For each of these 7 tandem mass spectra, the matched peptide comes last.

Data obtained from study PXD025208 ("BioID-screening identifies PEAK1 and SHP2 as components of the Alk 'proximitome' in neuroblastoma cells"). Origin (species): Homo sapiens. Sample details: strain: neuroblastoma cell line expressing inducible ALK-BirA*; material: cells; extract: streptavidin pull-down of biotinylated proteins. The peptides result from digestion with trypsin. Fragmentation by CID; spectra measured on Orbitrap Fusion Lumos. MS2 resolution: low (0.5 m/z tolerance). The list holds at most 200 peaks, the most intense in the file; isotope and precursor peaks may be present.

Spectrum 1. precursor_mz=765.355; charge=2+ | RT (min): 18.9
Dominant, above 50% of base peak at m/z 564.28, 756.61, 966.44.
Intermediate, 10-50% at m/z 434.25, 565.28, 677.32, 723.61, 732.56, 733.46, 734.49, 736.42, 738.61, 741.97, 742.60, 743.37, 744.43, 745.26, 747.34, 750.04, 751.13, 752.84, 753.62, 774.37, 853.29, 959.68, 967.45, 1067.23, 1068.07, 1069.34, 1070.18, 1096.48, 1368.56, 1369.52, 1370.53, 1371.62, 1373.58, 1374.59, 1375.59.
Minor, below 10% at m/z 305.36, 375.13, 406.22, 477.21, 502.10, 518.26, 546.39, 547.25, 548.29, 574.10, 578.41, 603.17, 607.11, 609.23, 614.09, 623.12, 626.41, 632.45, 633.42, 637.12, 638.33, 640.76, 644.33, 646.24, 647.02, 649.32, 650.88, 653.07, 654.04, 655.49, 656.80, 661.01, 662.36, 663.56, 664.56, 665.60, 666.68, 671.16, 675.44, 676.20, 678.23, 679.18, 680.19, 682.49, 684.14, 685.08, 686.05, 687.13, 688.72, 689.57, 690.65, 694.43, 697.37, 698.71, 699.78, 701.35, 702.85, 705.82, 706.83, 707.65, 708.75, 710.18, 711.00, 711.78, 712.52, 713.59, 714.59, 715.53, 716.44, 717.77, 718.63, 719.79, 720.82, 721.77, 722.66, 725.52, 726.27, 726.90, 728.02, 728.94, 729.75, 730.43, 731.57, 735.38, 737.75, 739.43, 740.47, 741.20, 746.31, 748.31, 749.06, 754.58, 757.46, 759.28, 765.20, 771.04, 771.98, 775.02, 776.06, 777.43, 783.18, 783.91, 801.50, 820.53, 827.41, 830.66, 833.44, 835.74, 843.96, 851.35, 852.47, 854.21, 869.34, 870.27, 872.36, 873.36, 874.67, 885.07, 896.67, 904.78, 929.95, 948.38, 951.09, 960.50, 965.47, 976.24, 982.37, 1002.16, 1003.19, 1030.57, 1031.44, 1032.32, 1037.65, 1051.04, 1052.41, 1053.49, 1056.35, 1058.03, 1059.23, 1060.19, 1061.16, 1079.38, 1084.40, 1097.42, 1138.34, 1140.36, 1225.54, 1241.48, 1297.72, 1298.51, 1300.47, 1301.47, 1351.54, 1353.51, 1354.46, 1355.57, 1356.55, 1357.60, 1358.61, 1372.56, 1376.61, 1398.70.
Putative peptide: (tmtpro)-ENESSDSSTNR
Conf.: very high
Competing matches: -
Modifications: a TMTpro tag on the N-terminus
Share of listed intensity explained: 32%
Backbone bonds with an ion: 8 of 10
Fragment annotation:
- a(1), 406.22
- b(1), 434.25
- y(4), 477.21
- b(2), 548.29
- y(5), 564.28
- y(5) isotope, 565.28
- a(3), 649.32
- b(3), 677.32
- b(3) isotope, 678.23
- a(4), 736.42
- b(4)-NH3, 747.34
- parent-H2O^2+, 756.61
- b(5)-H2O, 833.44
- b(5), 851.35
- y(8), 853.29
- y(8) isotope, 854.21
- b(6)-H2O, 948.38
- b(6), 966.44
- b(6) isotope, 967.45
- y(9), 982.37
- b(7), 1053.49
- y(10), 1096.48
- y(10) isotope, 1097.42
- b(9), 1241.48
- b(10), 1355.57
- b(10) isotope, 1356.55

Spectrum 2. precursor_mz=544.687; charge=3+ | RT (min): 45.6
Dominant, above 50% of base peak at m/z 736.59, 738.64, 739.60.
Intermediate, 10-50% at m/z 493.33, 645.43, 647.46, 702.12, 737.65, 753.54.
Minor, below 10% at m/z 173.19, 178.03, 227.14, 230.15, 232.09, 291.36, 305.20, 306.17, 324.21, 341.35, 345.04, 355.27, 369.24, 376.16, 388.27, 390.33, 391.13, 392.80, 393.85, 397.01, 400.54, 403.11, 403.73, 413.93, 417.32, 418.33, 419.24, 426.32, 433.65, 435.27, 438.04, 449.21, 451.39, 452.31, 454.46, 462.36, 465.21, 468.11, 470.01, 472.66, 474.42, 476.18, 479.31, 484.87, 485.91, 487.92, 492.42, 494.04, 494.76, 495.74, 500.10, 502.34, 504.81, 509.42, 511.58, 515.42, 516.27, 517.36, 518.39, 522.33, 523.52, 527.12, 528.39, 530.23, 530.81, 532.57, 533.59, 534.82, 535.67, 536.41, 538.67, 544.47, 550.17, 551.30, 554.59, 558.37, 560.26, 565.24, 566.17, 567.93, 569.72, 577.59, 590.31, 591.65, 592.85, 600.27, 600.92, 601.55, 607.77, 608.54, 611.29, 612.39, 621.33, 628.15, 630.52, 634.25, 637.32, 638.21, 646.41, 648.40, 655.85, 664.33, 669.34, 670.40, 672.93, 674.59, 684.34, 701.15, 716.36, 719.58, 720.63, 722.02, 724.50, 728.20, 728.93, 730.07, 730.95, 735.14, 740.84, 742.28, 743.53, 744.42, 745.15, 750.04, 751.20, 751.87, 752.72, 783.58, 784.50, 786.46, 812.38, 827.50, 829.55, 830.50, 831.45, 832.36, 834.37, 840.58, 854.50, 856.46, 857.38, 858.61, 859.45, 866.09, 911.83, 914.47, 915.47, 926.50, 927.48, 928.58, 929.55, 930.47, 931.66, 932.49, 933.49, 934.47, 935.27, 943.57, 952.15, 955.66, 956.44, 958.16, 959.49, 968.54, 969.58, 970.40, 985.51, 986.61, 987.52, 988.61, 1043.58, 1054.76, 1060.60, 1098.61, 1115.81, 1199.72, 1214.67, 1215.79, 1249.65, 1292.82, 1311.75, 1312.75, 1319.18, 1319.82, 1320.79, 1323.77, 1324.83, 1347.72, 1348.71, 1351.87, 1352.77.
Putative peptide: (tmtpro)-IVQPSRPVK(tmtpro)
Conf.: high
Competing matches: -
Modifications: a TMTpro tag on the N-terminus and a TMTpro tag on K9
Share of listed intensity explained: 16%
Backbone bonds with an ion: 5 of 8
Fragment annotation:
- b(1), 418.33
- b(1) isotope, 419.24
- y(1), 451.39
- y(1) isotope, 452.31
- b(6)^2+, 493.33
- b(2), 517.36
- b(2) isotope, 518.39
- parent-H2O^3+, 538.67
- b(8)^2+, 591.65
- y(8)^2+, 607.77
- b(3), 645.43
- b(3) isotope, 646.41
- y(3), 647.46
- y(3) isotope, 648.40
- y(6), 987.52
- y(6) isotope, 988.61

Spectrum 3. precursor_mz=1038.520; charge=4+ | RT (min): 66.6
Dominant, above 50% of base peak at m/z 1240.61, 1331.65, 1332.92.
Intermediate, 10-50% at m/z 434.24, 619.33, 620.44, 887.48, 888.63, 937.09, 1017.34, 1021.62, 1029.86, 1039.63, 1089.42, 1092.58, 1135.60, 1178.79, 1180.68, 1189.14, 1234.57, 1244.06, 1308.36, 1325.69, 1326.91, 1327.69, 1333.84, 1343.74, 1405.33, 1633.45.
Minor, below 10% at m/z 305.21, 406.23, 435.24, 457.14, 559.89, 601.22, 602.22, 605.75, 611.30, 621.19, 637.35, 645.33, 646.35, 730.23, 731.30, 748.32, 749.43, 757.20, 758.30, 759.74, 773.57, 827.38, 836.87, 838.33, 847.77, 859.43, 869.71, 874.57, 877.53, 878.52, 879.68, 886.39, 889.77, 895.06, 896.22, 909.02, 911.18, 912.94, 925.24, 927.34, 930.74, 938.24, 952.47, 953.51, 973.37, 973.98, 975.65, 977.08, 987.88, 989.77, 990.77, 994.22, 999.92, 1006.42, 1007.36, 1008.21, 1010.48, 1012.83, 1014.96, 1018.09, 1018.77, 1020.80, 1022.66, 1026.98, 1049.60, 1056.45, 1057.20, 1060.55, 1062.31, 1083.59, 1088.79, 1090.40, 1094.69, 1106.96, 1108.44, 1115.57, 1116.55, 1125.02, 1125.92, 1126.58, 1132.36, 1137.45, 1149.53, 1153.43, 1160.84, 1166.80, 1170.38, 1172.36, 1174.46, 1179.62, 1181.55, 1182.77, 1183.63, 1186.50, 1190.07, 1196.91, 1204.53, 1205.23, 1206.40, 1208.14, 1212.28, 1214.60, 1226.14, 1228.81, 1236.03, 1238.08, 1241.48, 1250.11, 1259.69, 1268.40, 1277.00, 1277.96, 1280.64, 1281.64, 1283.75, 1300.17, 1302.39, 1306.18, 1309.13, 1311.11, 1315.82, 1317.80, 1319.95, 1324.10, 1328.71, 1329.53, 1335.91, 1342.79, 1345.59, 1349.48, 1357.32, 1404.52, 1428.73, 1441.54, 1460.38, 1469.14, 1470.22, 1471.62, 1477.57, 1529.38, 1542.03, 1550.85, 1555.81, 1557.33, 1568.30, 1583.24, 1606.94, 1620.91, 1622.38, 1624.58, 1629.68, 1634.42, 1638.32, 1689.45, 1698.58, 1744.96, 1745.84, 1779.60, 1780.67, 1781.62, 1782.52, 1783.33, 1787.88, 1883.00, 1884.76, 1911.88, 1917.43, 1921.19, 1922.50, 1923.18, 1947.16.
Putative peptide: (tmtpro)-EPNLEPMVEK(tmtpro)QESENSC(mmts)NK(tmtpro)EEEPVFTR
Conf.: very high
Competing matches: -
Modifications: a TMTpro tag on the N-terminus, a TMTpro tag on K10, methylthio (MMTS) blocking on C17 and a TMTpro tag on K19
Share of listed intensity explained: 18%
Backbone bonds with an ion: 12 of 26
Fragment annotation:
- b(1), 434.24
- b(1) isotope, 435.24
- y(5), 619.33
- y(5) isotope, 620.44
- b(3), 645.33
- b(3) isotope, 646.35
- y(6), 748.32
- y(7), 877.53
- b(5), 887.48
- y(12)^2+, 895.06
- y(18)^3+, 937.09
- y(8), 1006.42
- y(8) isotope, 1007.36
- b(12)^2+, 1017.34
- b(20)^3+, 1092.58
- b(7), 1115.57
- b(7) isotope, 1116.55
- b(21)^3+, 1135.60
- b(8), 1214.60
- b(9)-H2O, 1325.69
- b(9), 1343.74
- y(19)-H2O^2+, 1460.38

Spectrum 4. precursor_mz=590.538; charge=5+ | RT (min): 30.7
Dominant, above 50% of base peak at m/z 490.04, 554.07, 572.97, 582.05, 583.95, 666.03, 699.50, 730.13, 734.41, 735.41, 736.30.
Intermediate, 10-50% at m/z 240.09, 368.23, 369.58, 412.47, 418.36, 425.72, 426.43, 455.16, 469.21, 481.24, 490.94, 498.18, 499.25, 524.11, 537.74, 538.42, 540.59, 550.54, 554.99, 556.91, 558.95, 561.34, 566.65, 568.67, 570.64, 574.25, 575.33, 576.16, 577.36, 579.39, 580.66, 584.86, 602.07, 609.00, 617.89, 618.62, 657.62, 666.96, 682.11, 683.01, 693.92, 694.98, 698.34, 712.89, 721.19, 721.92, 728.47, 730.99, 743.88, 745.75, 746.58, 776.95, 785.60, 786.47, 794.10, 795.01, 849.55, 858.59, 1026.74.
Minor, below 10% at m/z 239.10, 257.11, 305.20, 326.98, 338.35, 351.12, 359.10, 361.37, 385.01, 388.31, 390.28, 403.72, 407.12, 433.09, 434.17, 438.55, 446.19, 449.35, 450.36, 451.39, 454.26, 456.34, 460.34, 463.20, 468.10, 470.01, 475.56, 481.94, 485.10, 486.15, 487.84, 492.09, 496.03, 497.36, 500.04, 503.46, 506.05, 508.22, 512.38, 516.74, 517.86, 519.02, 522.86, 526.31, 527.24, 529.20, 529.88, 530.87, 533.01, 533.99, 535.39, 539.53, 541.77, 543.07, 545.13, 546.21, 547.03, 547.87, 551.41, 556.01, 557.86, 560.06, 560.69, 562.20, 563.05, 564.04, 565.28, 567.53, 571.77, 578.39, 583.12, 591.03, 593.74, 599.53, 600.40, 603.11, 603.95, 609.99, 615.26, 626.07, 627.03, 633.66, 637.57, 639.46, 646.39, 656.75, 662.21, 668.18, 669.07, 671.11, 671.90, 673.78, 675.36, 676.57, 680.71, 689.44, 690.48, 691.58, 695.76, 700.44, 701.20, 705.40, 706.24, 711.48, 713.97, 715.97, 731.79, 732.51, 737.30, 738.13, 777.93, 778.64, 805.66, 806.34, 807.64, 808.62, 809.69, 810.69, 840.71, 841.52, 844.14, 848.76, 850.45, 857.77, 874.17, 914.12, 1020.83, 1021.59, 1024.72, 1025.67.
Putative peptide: (tmtpro)-LK(tmtpro)QQQQQQQQHSENK(tmtpro)R
Conf.: very high
Competing matches: -
Modifications: a TMTpro tag on the N-terminus, a TMTpro tag on K2 and a TMTpro tag on K15
Share of listed intensity explained: 16%
Backbone bonds with an ion: 7 of 15
Fragment annotation:
- b(1), 418.36
- b(2)^2+ or y(4)^2+, 425.72
- b(3)^2+, 490.04
- b(4)^2+, 554.07
- b(5)^2+, 617.89
- y(8)^2+, 666.03
- b(6)^2+, 682.11
- y(9)^2+, 730.13
- y(10)^2+, 794.10

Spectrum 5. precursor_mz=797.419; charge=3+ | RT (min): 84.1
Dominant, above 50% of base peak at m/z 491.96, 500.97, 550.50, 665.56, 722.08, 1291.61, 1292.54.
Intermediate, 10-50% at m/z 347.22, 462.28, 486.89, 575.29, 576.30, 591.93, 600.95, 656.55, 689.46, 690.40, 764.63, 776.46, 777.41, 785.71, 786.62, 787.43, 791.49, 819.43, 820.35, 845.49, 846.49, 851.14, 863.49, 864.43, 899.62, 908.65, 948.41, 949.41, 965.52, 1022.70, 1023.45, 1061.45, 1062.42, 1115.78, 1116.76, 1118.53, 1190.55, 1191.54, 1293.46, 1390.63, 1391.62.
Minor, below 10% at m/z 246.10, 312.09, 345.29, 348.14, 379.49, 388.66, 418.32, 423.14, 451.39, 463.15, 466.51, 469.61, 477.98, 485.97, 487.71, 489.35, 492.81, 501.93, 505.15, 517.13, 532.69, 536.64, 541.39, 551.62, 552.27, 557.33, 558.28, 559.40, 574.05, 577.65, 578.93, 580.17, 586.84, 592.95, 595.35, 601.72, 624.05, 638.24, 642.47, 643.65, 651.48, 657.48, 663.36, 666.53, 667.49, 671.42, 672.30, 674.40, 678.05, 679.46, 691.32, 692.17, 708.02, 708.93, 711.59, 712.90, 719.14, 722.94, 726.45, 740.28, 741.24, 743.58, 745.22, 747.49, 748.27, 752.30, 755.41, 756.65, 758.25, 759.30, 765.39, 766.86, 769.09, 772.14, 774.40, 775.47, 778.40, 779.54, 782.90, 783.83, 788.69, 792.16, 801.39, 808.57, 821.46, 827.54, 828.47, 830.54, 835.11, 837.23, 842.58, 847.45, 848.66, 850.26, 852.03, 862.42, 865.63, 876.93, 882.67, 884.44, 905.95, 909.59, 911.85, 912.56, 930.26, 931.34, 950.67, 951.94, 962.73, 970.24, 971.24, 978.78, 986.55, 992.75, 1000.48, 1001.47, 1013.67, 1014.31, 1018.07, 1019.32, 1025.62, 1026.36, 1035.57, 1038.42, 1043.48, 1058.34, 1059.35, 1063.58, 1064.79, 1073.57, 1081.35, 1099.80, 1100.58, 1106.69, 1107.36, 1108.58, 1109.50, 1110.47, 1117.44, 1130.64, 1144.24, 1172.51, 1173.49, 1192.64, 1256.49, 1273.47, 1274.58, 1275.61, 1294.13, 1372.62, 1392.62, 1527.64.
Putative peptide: (tmtpro)-LASLSSHVTELEEDLDTAR
Conf.: very high
Competing matches: -
Modifications: a TMTpro tag on the N-terminus
Share of listed intensity explained: 65%
Backbone bonds with an ion: 17 of 18
Fragment annotation:
- y(2), 246.10
- y(3), 347.22
- b(1), 418.32
- y(4), 462.28
- y(4) isotope, 463.15
- b(2), 489.35
- b(7)^2+, 500.97
- b(8)^2+, 550.50
- y(5)-H2O, 557.33
- y(5)-H2O isotope, 558.28
- y(5), 575.29
- b(9)-H2O^2+, 591.93
- b(9)^2+, 600.95
- b(10)-H2O^2+, 656.55
- b(10)^2+, 665.56
- b(4)-H2O, 671.42
- y(6)-H2O, 672.30
- b(4), 689.46
- y(6), 690.40
- y(6) isotope, 691.32
- b(11)-H2O^2+, 712.90
- b(11)^2+, 722.08
- y(13)^2+, 764.63
- b(5), 776.46
- b(12)^2+, 786.62
- parent-H2O^3+, 791.49
- y(7)-H2O, 801.39
- y(7), 819.43
- y(7) isotope, 820.35
- b(6)-H2O, 845.49
- b(6)-H2O isotope, 846.49
- b(13)^2+, 851.14
- b(6), 863.49
- b(6) isotope, 864.43
- b(14)-H2O^2+ or y(16)-NH3^2+, 899.62
- b(14)^2+, 908.65
- y(8)-NH3, 931.34
- y(8), 948.41
- y(8) isotope, 949.41
- b(7), 1000.48
- b(7) isotope, 1001.47
- b(16)^2+, 1022.70
- y(9), 1061.45
- y(9) isotope, 1062.42
- b(18)-H2O^2+ or b(8), 1099.80
- b(18)^2+, 1108.58
- y(10), 1190.55
- y(10) isotope, 1191.54
- y(11), 1291.61
- y(11) isotope, 1292.54
- y(12), 1390.63
- y(12) isotope, 1391.62

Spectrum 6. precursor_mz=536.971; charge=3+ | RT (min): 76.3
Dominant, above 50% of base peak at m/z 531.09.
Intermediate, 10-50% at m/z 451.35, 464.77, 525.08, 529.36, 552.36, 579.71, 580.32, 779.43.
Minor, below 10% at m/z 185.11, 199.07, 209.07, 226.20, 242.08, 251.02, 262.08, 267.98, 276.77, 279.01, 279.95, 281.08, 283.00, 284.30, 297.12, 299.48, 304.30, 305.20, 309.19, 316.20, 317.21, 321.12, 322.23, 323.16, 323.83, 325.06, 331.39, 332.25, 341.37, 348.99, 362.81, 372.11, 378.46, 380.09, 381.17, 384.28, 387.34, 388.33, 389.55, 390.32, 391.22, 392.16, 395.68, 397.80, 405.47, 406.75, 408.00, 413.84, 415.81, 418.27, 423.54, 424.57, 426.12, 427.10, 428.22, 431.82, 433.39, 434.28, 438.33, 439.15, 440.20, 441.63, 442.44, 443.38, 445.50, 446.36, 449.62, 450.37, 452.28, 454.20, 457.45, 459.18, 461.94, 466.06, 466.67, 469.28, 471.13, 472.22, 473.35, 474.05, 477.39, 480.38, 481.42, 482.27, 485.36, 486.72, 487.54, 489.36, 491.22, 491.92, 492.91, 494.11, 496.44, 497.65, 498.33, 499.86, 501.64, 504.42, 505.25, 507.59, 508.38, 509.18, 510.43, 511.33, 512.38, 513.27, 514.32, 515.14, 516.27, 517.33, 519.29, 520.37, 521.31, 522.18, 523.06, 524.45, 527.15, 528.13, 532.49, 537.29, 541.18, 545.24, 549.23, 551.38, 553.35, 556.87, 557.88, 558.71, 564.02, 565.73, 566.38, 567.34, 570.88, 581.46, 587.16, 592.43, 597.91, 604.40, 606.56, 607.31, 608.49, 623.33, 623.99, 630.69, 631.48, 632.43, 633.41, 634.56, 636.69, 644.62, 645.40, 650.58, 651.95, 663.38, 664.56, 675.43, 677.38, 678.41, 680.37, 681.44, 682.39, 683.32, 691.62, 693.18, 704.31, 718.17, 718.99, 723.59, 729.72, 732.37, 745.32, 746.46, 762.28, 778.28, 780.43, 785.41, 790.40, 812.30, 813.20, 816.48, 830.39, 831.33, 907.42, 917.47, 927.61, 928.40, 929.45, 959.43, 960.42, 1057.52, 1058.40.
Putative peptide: (tmtpro)-TIIFC(mmts)ETK(tmtpro)
Conf.: very high
Competing matches: -
Modifications: a TMTpro tag on the N-terminus, methylthio (MMTS) blocking on C5 and a TMTpro tag on K8
Share of listed intensity explained: 70%
Backbone bonds with an ion: 6 of 7
Fragment annotation:
- b(4)^2+, 390.32
- y(4)-H2O^2+, 406.75
- y(4)^2+, 415.81
- y(1), 451.35
- y(1) isotope, 452.28
- b(5)^2+, 464.77
- y(5)-H2O^2+, 480.38
- y(5)^2+, 489.36
- b(2), 519.29
- b(2) isotope, 520.37
- b(6)^2+, 529.36
- parent-H2O^3+, 531.09
- y(2), 552.36
- y(2) isotope, 553.35
- b(7)^2+, 579.71
- b(3), 632.43
- b(3) isotope, 633.41
- y(3), 681.44
- y(3) isotope, 682.39
- b(4), 779.43
- b(4) isotope, 780.43

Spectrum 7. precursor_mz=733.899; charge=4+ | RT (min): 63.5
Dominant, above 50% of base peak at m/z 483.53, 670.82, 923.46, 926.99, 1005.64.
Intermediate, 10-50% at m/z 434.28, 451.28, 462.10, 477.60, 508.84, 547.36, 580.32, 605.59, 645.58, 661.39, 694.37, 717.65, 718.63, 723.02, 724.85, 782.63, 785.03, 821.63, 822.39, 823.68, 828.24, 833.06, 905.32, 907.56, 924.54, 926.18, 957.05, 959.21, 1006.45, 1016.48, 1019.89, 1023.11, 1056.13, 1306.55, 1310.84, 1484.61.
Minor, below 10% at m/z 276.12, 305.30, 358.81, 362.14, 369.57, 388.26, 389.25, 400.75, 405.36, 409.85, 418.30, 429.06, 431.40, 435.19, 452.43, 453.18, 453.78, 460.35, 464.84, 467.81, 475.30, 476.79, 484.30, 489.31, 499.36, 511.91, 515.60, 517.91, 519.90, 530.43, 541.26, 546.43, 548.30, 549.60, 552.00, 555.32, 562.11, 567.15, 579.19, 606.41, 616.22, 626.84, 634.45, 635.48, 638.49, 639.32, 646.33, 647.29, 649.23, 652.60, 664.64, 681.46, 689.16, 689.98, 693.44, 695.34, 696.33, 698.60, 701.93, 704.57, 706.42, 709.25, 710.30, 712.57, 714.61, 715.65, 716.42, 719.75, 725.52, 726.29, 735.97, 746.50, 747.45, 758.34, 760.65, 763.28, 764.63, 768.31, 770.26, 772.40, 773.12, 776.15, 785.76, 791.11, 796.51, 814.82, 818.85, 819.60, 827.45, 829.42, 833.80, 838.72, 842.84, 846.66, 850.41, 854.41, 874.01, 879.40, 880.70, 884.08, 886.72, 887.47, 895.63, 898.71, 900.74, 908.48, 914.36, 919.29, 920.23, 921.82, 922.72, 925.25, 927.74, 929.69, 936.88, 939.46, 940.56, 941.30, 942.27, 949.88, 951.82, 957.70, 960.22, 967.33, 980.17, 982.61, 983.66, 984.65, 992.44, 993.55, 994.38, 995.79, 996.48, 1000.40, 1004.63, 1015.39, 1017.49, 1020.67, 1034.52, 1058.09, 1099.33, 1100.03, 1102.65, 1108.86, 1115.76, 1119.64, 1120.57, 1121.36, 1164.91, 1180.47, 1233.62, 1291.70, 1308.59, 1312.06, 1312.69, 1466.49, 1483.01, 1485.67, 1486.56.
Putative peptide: (tmtpro)-ELFQTPVC(mmts)TDK(tmtpro)PTTHEK(tmtpro)
Conf.: very high
Competing matches: -
Modifications: a TMTpro tag on the N-terminus, methylthio (MMTS) blocking on C8, a TMTpro tag on K11 and a TMTpro tag on K17
Share of listed intensity explained: 42%
Backbone bonds with an ion: 13 of 16
Fragment annotation:
- y(4)^2+, 409.85
- b(1) or y(1)-NH3, 434.28
- y(1), 451.28
- y(1) isotope, 452.43
- y(6)^2+, 508.84
- b(2), 547.36
- b(2) isotope, 548.30
- y(2), 580.32
- y(10)^3+, 605.59
- y(12)^3+, 670.82
- b(3), 694.37
- b(3) isotope, 695.34
- y(13)^3+, 704.57
- y(7)^2+, 724.85
- y(8)^2+, 782.63
- b(4), 822.39
- y(9)^2+, 833.06
- y(10)^2+, 907.56
- b(5), 923.46
- b(5) isotope, 924.54
- y(11)^2+, 957.05
- b(11)^2+, 959.21
- y(12)^2+, 1005.64
- y(6), 1016.48
- y(6) isotope, 1017.49
- y(13)^2+, 1056.13
- b(7), 1119.64
- b(10), 1484.61
- b(10) isotope, 1485.67